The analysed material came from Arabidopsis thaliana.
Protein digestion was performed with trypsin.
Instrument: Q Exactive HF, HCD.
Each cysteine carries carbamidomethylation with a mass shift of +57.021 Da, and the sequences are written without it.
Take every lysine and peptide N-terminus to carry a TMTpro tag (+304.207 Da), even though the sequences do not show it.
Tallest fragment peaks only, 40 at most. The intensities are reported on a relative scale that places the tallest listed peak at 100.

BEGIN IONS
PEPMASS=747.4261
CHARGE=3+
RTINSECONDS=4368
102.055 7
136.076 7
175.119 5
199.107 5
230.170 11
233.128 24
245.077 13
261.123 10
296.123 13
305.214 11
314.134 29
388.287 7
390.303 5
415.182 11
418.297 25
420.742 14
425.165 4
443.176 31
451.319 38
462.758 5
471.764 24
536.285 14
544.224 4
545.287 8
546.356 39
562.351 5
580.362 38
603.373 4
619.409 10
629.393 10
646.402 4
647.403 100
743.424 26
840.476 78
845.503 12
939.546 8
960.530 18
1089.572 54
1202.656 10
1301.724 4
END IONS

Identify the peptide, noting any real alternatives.
#1 IQTPTDEIVVPYEK [confident, 99%]

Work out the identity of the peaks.
| m/z | ion |
|---|---|
| 647.403 | b3+ |
| 840.476 | y4+ |
| 1089.572 | b7+ |
| 546.356 | b2+ |
| 451.319 | y1+ |
| 580.362 | y2+ |
| 443.176 | internal PTDE |
| 314.134 | internal PTD |
| 743.424 | y3+ |
| 418.297 | b1+ |
| 233.128 | internal PY-CO |
| 960.530 | b6+ |
| 420.742 | y4++ |
| 245.077 | internal DE |
| 296.123 | internal PTD-H2O |
| 845.503 | b5+ |
| 305.214 | intact tag |
| 415.182 | internal TPTD |
| 1202.656 | b8+ |
| 619.409 | a3+ |
| 261.123 | internal PY |
| 629.393 | b3-H2O+ |
| 939.546 | y5+ |
| 102.055 | immonium E |
| 136.076 | immonium Y |
| 390.303 | a1+ |
| 199.107 | internal TP |
| 562.351 | y2-H2O+ |
| 1301.724 | b9+ |

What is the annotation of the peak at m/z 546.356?
m/z 546.356 is identified as b2+, representing the first 2 residues (IQ), charge 1+.